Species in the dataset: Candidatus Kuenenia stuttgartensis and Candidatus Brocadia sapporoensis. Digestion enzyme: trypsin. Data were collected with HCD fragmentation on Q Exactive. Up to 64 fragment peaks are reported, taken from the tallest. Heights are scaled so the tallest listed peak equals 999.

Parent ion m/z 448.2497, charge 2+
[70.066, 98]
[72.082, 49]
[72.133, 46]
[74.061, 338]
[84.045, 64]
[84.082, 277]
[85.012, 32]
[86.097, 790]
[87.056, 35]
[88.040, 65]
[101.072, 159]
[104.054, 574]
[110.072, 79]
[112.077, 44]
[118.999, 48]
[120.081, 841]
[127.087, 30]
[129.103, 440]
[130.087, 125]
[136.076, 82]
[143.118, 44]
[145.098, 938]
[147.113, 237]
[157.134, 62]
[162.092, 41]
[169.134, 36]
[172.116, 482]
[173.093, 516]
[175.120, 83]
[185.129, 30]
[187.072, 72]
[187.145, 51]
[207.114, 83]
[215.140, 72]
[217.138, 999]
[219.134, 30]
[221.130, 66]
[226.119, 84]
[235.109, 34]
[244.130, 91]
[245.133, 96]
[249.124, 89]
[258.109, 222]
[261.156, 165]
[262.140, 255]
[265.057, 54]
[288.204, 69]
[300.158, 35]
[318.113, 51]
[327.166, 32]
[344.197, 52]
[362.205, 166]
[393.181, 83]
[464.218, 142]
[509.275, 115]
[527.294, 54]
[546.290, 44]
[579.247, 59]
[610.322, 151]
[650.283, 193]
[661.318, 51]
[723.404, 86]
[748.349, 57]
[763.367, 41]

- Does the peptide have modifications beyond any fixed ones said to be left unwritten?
  Modifications to report: none.

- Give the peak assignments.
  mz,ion
147.11,y1
261.16,y2
362.21,y3
509.28,y4
610.32,y5
723.40,y6
173.09,b2
129.10,y1-H2O
130.09,y1-NH3
244.13,y2-NH3
344.20,y3-H2O
74.06,a1
145.10,a2
157.13,internal-AL-CO
185.13,internal-AL
187.15,internal-LT-CO
215.14,internal-LT
221.13,internal-TF-CO
249.12,internal-TF
84.08,K-NH3 immonium
86.10,L/I immonium
87.06,N immonium
120.08,F immonium

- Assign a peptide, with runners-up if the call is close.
  TALTFTNK, 0.99
Likely interfering peptide: MIADAMDK, 2+, precursor 447.71. Ions: b2 245.13, y2 262.14, y3 393.18, y4 464.22, y5 579.25, y6 650.28, y7 763.37